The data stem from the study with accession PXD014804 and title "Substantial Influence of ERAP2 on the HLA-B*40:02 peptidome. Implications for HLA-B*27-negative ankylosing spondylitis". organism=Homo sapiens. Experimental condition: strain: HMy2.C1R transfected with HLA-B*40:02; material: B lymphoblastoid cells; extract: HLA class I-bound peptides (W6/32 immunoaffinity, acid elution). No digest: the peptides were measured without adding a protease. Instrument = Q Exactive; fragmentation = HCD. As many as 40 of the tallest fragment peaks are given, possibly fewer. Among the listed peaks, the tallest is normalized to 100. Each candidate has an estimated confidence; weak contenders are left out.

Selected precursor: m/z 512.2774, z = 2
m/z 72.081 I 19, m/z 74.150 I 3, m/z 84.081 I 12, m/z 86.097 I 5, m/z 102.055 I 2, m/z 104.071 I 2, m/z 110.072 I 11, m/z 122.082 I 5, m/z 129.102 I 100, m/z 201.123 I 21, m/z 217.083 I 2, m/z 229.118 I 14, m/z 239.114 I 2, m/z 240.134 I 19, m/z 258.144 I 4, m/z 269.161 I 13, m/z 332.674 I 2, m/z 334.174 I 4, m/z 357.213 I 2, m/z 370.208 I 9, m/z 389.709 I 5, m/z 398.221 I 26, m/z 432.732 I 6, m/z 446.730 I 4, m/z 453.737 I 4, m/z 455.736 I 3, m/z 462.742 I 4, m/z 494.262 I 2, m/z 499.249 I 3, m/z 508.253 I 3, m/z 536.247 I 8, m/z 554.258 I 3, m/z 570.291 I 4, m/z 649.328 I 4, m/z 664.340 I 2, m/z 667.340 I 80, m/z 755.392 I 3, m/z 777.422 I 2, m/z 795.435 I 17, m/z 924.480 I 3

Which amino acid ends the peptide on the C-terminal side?
Leucine or isoleucine (L/I)

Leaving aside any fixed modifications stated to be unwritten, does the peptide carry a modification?
The answer is no.

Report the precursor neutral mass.
It is 1022.540 Da, since (m/z − 1.00728) × 2 gives that value.

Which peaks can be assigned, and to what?
667.340 (y6+), 398.221 (y7++), 201.123 (a2+), 72.081 (immonium V), 240.134 (int EK-H2O), 795.435 (y7+), 229.118 (b2+), 269.161 (y2+), 84.081 (immonium K-NH3), 110.072 (immonium H), 370.208 (y3+), 536.247 (int PAETH), 86.097 (immonium L/I), 389.709 (y7-NH3++), 453.737 (y8-H2O++), 462.742 (y8++), 570.291 (y5+), 446.730 (b8++), 334.174 (y6++), 649.328 (y6-H2O+), 258.144 (int EK), 755.392 (b7+), 924.480 (y8+), 499.249 (y4+), 102.055 (immonium E), 239.114 (int TH), 357.213 (b3+), 777.422 (y7-H2O+)

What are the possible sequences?
VEKPAETHL
Chance of being right: 0.99

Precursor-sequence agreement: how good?
The theoretical m/z is 512.2771, which gives an error of +0.6 ppm.